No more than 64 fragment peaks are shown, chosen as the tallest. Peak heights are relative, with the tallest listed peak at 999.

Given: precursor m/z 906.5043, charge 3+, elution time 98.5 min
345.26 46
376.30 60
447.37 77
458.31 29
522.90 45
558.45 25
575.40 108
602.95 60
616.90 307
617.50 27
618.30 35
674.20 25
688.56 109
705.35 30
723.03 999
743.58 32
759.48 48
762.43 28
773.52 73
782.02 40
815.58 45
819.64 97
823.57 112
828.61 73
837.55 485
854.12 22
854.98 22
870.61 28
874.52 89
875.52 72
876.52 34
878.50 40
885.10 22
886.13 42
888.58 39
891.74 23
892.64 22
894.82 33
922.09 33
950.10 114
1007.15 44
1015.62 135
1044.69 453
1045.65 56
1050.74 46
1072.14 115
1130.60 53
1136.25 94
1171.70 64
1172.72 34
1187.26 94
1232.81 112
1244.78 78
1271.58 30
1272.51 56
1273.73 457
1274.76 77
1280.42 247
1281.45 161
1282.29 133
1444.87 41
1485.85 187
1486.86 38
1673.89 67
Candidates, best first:
#1 [TMT6plex]-DLC[Carbamidomethyl]SGLK[TMT6plex]PDTQPQMIQAK[TMT6plex] (99%)
Elemental formula: C109[13C]12H204N27[15N]3O35S2 | Bonds covered: 16 of 17 | Protein: Ribonuclease P protein subunit p29 (POP4, O95707) | Location: 112-129 | Measured neutral mass: 2716.491 Da
Labelled peaks: {"723.03": "b9++", "837.55": "b11++", "1273.73": "y9", "1044.69": "y7", "616.90": "b7++", "1485.85": "y11", "1015.62": "b14++", "1072.14": "b15++", "950.10": "b13++", "1232.81": "b7", "688.56": "y4", "575.40": "y3", "819.64": "y5", "1136.25": "b16++", "1187.26": "y17++", "447.37": "y2", "1274.76": "y9 isotope", "828.61": "b11-H2O++", "773.52": "b10++", "875.52": "b6", "1673.89": "b11", "1171.70": "b17++", "376.30": "y1", "1045.65": "y7 isotope", "1130.60": "y16++", "1050.74": "y15++", "345.26": "b1", "522.90": "y7++", "886.13": "b12++", "1444.87": "b9", "1486.86": "y11 isotope", "618.30": "b3", "876.52": "b6 isotope", "922.09": "y12++", "743.58": "y11++", "705.35": "b4", "458.31": "b2", "762.43": "b5", "558.45": "y3-NH3"}

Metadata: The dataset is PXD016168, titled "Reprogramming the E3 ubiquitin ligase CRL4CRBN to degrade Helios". Sample organism: Homo sapiens. The peptides come from proteins digested with trypsin. Tandem mass spectra were obtained on Orbitrap Fusion Lumos by means of CID fragmentation. Fragment m/z values are accurate only to about 0.5.